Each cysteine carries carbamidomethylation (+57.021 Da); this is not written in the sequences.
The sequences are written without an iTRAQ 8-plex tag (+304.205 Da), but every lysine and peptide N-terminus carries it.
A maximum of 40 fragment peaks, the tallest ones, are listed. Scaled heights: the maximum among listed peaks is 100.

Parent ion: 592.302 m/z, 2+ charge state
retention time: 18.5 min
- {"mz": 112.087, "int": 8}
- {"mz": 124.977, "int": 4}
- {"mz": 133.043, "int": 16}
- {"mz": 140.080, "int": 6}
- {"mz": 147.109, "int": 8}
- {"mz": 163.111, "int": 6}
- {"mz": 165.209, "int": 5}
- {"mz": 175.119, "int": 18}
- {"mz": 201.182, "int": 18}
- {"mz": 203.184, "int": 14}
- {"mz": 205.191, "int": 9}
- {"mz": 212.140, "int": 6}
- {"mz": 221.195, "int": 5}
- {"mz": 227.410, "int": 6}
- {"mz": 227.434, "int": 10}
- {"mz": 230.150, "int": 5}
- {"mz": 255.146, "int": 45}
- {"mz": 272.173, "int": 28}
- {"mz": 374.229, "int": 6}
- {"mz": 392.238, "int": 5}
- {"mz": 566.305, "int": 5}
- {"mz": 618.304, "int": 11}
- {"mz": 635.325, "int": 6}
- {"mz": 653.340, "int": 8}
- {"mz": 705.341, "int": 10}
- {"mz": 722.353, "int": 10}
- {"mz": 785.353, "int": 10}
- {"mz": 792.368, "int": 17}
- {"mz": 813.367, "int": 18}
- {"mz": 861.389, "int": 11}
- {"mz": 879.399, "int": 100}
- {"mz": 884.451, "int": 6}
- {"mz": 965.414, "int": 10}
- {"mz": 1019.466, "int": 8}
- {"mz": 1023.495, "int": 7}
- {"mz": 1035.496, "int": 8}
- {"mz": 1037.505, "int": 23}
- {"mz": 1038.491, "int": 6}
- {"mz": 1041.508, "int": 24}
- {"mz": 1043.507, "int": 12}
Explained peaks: 175.12 y1 +R | 272.17 y2 +P | 618.30 y5 +SCV | 705.34 y6 +S | 792.37 y7 +S | 392.24 b1 +S | 566.31 b3 +SS | 653.34 b4 +S | 813.37 b5 +C | 255.15 y2-NH3 | 635.33 b4-H2O | 112.09 Imm-R-NH3 | 133.04 Imm-C(cam)
Candidates:
1. SSSSCVPR (confidence 99%)
Modified residues: only the fixed ones | Backbone bonds with an ion: 7 of 7 | Organism: Capra hircus | Measured neutral mass: 1182.589 Da | Order not shown by the fragments: none

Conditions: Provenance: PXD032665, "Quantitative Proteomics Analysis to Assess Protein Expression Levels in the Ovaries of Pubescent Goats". Origin (species): Capra hircus. Conditions of this sample: strain: Anhui white goat; material: ovary; itraq mix: prepubertal and pubertal ovaries. Proteolysis was carried out with trypsin. Acquisition instrument: Q Exactive HF.